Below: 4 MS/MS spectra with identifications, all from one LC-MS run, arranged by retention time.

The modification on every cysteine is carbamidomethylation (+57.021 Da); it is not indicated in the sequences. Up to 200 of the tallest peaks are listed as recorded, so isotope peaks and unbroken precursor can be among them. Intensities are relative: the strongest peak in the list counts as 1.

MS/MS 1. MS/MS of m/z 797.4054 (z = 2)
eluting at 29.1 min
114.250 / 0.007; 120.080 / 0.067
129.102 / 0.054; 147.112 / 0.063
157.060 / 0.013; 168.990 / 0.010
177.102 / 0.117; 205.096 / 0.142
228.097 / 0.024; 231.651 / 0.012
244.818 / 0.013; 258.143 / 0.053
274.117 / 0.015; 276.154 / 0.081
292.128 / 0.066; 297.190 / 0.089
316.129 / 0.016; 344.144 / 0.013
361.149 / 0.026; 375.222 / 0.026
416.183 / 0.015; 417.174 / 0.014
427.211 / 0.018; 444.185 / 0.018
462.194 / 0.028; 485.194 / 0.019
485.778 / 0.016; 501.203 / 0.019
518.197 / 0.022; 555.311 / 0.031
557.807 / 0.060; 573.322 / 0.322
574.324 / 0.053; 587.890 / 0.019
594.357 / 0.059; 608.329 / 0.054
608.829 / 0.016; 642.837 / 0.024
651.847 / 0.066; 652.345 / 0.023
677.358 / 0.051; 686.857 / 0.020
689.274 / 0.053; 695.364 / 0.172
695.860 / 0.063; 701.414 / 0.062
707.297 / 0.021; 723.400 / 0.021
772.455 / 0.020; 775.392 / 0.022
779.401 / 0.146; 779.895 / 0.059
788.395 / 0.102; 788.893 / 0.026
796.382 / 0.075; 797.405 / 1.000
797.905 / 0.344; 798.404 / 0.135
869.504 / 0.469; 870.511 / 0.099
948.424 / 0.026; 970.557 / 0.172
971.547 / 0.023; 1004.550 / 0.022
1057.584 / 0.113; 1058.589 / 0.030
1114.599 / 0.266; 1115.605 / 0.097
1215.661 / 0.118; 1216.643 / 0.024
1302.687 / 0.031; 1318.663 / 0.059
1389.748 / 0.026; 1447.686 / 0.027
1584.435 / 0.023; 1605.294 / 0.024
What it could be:
1) GFSSTGSTPAKPTVEK	confident
Ion assignments: imm(F) (120.080) | y(1)-H2O (129.102) | y(1) (147.112) | a(2) (177.102) | b(2) (205.096) | y(2)-H2O (258.143) | b(3)-H2O (274.117) | y(2) (276.154) | b(3) (292.128) | int. PAK (297.190) | b(4)-H2O (361.149) | y(3) (375.222) | b(5)-H2O (462.194) | y(9)++ (485.778) | y(5)-H2O (555.311) | y(11)++ (557.807) | y(5) (573.322) | y(5) iso1 (574.324) | int. PAKPTV (594.357) | y(12)++ (608.329) | y(12)++ iso1 (608.829) | y(13)-H2O++ (642.837) | y(13)++ (651.847) | y(13)++ iso1 (652.345) | y(14)-NH3++ (686.857) | y(14)++ (695.364) | y(14)++ iso1 (695.860) | y(6) (701.414) | b(8)-H2O (707.297) | y(7) (772.455) | precursor-H2O++ (788.395) | precursor-H2O++ iso1 (788.893) | precursor++ (797.405) | precursor++ iso1 (797.905) | precursor++ iso2 (798.404) | y(8) (869.504) | y(8) iso1 (870.511) | y(9) (970.557) | y(10) (1057.584) | y(10) iso1 (1058.589) | y(11) (1114.599) | y(11) iso1 (1115.605) | y(12) (1215.661) | y(13) (1302.687) | b(14) (1318.663) | b(15) (1447.686)

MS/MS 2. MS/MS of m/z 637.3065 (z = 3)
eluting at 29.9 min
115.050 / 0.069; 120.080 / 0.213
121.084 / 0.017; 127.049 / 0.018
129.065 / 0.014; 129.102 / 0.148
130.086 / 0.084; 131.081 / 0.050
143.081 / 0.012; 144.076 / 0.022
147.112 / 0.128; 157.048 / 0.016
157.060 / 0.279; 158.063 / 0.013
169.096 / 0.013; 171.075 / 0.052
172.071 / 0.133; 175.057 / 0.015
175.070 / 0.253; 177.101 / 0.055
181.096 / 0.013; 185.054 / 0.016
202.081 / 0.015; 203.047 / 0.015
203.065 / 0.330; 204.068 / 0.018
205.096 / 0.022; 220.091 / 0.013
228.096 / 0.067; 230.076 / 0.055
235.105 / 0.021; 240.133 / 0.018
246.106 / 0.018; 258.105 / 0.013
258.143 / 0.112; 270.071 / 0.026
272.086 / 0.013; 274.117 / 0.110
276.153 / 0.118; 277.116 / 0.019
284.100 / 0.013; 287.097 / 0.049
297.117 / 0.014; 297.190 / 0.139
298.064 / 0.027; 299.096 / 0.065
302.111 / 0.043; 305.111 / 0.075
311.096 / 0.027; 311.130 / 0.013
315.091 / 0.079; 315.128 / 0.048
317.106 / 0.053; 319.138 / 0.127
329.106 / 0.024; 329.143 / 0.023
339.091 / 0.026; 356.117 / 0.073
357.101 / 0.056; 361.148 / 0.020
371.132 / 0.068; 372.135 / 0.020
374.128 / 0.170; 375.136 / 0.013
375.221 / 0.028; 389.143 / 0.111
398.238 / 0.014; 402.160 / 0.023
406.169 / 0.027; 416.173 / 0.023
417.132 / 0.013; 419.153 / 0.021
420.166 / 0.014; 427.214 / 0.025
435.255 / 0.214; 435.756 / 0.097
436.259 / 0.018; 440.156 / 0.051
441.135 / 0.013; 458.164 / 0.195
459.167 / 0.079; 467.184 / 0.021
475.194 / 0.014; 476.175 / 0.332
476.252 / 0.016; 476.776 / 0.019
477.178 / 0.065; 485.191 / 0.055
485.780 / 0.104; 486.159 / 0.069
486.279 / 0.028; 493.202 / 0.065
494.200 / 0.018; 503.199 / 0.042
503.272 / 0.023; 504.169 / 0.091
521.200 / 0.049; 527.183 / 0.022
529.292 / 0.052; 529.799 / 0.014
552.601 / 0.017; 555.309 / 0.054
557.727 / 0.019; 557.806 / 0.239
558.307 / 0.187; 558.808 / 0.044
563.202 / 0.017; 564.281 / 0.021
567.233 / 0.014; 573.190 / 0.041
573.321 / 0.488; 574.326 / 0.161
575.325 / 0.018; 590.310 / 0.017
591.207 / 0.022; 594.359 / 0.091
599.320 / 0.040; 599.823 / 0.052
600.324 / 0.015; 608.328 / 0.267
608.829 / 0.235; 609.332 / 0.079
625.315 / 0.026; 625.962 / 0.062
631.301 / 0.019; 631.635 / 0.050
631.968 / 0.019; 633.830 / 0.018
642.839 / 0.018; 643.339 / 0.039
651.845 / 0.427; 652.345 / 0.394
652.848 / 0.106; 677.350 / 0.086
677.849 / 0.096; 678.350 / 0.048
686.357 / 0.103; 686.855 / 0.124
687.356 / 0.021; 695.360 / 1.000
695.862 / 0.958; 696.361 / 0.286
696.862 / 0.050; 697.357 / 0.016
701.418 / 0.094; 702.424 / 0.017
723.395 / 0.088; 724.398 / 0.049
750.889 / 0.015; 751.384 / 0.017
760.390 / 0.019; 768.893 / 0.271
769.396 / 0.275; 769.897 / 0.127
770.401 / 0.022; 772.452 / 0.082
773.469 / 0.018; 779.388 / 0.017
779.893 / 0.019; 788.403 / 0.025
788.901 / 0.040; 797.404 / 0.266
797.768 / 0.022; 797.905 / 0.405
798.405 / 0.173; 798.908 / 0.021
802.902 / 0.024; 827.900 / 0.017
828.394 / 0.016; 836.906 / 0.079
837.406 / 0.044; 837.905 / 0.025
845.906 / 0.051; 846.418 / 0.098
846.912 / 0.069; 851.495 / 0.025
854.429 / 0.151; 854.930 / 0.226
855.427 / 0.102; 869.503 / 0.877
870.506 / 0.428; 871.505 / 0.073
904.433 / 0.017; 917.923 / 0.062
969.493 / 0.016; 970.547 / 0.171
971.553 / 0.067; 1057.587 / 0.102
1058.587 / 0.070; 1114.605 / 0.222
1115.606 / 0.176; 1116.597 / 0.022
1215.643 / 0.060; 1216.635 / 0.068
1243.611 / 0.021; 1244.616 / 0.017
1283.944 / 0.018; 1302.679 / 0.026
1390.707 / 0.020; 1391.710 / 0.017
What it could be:
1) SDNGFSSTGSTPAKPTVEK	confident
Ion assignments: imm(F) (120.080) | imm(F) iso1 (121.084) | y(1)-H2O (129.102) | y(1)-NH3 (130.086) | int. NG-CO (144.076) | y(1) (147.112) | int. PA (169.096) | int. NG (172.071) | a(2) (175.070) | int. GF-CO (177.101) | b(2)-H2O (185.054) | int. DN-CO (202.081) | b(2) (203.065) | b(2) iso1 (204.068) | int. GF (205.096) | int. STG-H2O (228.096) | int. DN (230.076) | int. FS (235.105) | int. STG (246.106) | y(2)-H2O (258.143) | y(2) (276.153) | int. DNG (287.097) | int. PAK (297.190) | b(3)-H2O (299.096) | b(3) (317.106) | int. NGF (319.138) | b(4)-H2O (356.117) | b(4)-NH3 (357.101) | b(4) (374.128) | y(3) (375.221) | int. TPAK (398.238) | int. NGFS (406.169) | int. PTVE (427.214) | y(8)++ (435.255) | y(8)++ iso1 (435.756) | y(8)++ iso2 (436.259) | y(9)-H2O++ (476.776) | y(9)++ (485.780) | y(9)++ iso1 (486.279) | a(5) (493.202) | b(5)-NH3 (504.169) | b(5) (521.200) | y(10)++ (529.292) | y(5)-H2O (555.309) | y(11)++ (557.806) | y(11)++ iso1 (558.307) | y(11)++ iso2 (558.808) | y(5) (573.321) | y(5) iso1 (574.326) | y(5) iso2 (575.325) | b(6)-NH3 (591.207) | int. PAKPTV (594.359) | y(12)-H2O++ (599.320) | y(12)-H2O++ iso1 (599.823) | y(12)-H2O++ iso2 (600.324) | y(12)++ (608.328) | y(12)++ iso1 (608.829) | y(12)++ iso2 (609.332) | precursor-H2O+++ (631.301) | precursor-NH3+++ (631.635) | precursor-NH3+++ iso1 (631.968) | y(13)-H2O++ (642.839) | y(13)++ (651.845) | y(13)++ iso1 (652.345) | y(13)++ iso2 (652.848) | y(14)-H2O++ (686.357) | y(14)-H2O++ iso1 (686.855) | y(14)-H2O++ iso2 (687.356) | y(14)++ (695.360) | y(14)++ iso1 (695.862) | y(14)++ iso2 (696.361) | y(14)++ iso3 (696.862) | y(6) (701.418) | y(6) iso1 (702.424) | y(15)++ (768.893) | y(15)++ iso1 (769.396) | y(15)++ iso2 (769.897) | y(15)++ iso3 (770.401) | y(7) (772.452) | y(16)-H2O++ (788.403) | y(16)-H2O++ iso1 (788.901) | y(16)++ (797.404) | y(16)++ iso1 (797.905) | y(16)++ iso2 (798.405) | y(16)++ iso3 (798.908) | y(17)-NH3++ (845.906) | y(8)-H2O (851.495) | y(17)++ (854.429) | y(17)++ iso1 (854.930) | y(17)++ iso2 (855.427) | y(8) (869.503) | y(8) iso1 (870.506) | y(8) iso2 (871.505) | y(9) (970.547) | y(9) iso1 (971.553) | y(10) (1057.587) | y(10) iso1 (1058.587) | y(11) (1114.605) | y(11) iso1 (1115.606) | y(12) (1215.643) | y(13) (1302.679)

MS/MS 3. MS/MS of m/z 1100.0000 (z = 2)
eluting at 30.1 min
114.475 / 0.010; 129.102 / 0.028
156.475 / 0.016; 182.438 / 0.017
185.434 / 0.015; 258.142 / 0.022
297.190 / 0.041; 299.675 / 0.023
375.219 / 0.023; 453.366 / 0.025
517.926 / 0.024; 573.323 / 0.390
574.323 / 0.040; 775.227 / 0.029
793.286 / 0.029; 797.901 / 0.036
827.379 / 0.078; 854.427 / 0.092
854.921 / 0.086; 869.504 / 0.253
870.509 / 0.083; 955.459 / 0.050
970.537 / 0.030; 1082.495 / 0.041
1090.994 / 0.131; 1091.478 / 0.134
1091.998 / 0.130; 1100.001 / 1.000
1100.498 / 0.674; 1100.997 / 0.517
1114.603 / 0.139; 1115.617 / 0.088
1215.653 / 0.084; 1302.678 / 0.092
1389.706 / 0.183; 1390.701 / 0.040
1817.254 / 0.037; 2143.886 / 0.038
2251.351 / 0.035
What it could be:
1) SSDSDNGFSSTGSTPAKPTVEK	fairly confident
Ion assignments: y(1)-H2O (129.102) | y(2)-H2O (258.142) | int. PAK (297.190) | y(3) (375.219) | y(5) (573.323) | y(5) iso1 (574.323) | y(17)++ (854.427) | y(8) (869.504) | y(8) iso1 (870.509) | y(19)++ (955.459) | y(9) (970.537) | precursor-H2O++ (1090.994) | precursor-NH3++ (1091.478) | precursor++ (1100.001) | precursor++ iso1 (1100.498) | precursor++ iso2 (1100.997) | y(11) (1114.603) | y(11) iso1 (1115.617) | y(12) (1215.653) | y(13) (1302.678) | y(14) (1389.706) | y(14) iso1 (1390.701)

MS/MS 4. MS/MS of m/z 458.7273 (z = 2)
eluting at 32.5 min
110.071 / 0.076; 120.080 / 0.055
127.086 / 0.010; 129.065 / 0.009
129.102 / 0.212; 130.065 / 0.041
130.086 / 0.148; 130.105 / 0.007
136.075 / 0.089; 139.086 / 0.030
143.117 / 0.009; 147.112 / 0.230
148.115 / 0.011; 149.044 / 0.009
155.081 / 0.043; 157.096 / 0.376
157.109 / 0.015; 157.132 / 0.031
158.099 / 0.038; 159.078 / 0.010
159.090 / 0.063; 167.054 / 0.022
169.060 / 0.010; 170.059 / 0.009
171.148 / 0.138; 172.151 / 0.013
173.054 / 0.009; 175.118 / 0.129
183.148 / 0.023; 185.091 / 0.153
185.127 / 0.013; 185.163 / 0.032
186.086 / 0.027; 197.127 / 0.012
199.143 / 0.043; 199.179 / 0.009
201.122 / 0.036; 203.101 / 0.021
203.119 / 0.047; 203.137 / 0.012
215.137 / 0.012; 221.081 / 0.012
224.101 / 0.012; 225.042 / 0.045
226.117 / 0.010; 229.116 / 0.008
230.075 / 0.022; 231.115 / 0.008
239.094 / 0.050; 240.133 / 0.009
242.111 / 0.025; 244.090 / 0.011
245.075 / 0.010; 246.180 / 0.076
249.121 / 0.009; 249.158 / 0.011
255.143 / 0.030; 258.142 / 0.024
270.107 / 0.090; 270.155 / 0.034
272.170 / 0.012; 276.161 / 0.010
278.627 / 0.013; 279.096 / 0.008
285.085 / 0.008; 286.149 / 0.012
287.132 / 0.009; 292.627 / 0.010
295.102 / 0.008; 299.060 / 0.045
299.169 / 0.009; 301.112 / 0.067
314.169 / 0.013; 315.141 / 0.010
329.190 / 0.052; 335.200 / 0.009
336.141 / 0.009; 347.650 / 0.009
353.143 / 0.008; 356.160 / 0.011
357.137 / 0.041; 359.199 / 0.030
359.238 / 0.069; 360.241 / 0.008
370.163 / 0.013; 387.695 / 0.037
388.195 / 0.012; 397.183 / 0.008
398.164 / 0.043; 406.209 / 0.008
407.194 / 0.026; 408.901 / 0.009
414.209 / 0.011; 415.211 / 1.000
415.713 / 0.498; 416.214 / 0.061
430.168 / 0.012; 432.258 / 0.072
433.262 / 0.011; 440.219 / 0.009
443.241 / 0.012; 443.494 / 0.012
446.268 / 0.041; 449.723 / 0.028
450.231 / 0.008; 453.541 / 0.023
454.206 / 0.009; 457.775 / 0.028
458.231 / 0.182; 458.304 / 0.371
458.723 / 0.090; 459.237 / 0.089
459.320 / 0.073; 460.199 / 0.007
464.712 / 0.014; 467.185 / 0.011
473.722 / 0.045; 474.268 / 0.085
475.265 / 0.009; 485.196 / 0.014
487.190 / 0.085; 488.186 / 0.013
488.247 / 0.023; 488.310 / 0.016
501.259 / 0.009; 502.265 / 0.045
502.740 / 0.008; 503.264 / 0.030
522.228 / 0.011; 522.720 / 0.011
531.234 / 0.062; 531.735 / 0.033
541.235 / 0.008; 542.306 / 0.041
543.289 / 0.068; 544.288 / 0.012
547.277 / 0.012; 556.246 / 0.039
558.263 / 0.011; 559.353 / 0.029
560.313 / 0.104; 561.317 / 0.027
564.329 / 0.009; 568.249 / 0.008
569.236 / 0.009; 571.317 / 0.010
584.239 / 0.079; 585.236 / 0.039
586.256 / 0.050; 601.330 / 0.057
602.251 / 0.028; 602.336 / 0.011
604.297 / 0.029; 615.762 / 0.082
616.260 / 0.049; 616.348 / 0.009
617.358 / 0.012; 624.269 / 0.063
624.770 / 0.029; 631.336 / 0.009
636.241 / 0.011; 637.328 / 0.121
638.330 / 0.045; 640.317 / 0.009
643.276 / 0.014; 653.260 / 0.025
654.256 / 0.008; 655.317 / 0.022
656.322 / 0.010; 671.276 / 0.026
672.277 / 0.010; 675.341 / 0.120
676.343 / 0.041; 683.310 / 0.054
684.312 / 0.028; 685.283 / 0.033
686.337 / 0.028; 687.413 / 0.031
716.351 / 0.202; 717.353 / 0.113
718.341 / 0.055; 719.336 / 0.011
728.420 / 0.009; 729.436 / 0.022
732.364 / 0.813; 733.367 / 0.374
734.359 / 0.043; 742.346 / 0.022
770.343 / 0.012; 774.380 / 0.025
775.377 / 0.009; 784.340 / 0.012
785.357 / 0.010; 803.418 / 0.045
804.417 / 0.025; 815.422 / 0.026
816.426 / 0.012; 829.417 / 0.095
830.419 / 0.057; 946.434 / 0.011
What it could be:
1) SPGDQWVK	confident
Ion assignments: int. PG-CO (127.086) | y(1)-H2O (129.102) | y(1)-NH3 (130.086) | y(1)-H2O iso1 (130.105) | y(1) (147.112) | y(1) iso1 (148.115) | int. PG (155.081) | a(2) (157.096) | a(2) iso1 (158.099) | imm(W) (159.090) | int. GD (173.054) | b(2) (185.091) | b(3)-H2O (224.101) | b(3) (242.111) | int. DQ (244.090) | y(2) (246.180) | int. PGD (270.107) | int. GDQ (301.112) | int. QW (315.141) | b(4) (357.137) | int. PGDQ (398.164) | y(7)-H2O++ (406.209) | int. QWV (414.209) | y(7)++ (415.211) | y(7)++ iso1 (415.713) | y(7)++ iso2 (416.214) | int. DQW (430.168) | y(3) (432.258) | y(3) iso1 (433.262) | precursor-H2O++ (449.723) | b(5)-H2O (467.185) | b(5) (485.196) | int. GDQW (487.190) | y(4)-H2O (542.306) | y(4)-NH3 (543.289) | y(4)-NH3 iso1 (544.288) | y(4) (560.313) | y(4) iso1 (561.317) | int. PGDQW (584.239) | a(6) (643.276) | b(6)-H2O (653.260) | b(6) (671.276) | b(6) iso1 (672.277) | y(5) (675.341) | y(5) iso1 (676.343) | int. PGDQWV (683.310) | int. PGDQWV iso1 (684.312) | y(6) (732.364) | y(6) iso1 (733.367) | a(7) (742.346) | b(7) (770.343) | y(7) (829.417) | y(7) iso1 (830.419)

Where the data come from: The specimen is from Homo sapiens. Method used for fragmentation: HCD.